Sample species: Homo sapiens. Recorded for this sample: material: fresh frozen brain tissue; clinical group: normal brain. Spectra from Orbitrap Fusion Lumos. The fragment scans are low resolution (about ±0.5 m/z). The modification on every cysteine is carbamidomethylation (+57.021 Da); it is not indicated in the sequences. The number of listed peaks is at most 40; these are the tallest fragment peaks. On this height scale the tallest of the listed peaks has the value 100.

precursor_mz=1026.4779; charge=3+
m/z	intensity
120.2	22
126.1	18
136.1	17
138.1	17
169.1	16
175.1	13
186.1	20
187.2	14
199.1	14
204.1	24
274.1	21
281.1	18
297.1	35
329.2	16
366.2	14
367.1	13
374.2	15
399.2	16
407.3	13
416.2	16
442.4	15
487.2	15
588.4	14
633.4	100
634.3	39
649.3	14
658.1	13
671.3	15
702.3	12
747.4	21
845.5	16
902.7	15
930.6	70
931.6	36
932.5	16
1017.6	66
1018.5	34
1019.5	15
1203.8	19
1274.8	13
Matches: no peptide assigned